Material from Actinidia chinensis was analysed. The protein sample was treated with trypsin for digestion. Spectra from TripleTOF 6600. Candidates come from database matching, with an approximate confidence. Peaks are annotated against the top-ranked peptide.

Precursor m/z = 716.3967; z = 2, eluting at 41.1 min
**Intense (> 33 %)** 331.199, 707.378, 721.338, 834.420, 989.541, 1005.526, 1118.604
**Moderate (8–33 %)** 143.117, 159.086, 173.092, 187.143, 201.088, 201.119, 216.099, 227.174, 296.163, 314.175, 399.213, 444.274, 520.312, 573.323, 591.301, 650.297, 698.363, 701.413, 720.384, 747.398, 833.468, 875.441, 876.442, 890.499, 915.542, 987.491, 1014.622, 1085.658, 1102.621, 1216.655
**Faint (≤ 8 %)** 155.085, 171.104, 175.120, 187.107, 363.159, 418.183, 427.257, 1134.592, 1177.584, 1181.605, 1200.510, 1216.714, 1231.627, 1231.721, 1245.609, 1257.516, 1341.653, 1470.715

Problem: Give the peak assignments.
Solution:
| m/z | ion |
|---|---|
| 331.199 | y3 |
| 444.274 | y4 |
| 573.323 | y5 |
| 720.384 | y6 |
| 833.468 | y7 |
| 890.499 | y8 |
| 1005.526 | y9 |
| 1118.604 | y10 |
| 201.088 | b2 |
| 314.175 | b3 |
| 427.257 | b4 |
| 296.163 | b3-H2O |
| 173.092 | a2 |
| 707.378 | prec-H2O 2+ |
| 227.174 | internal-II |

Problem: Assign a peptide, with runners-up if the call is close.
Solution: EAIIDGLFELPSK
ID confidence: strong
Another precursor seems to contribute: GVDNVDEELNDLIAASEESK/3 at m/z 716.34, with y6 650.297, y7 721.338, y8 834.420, b11 1200.510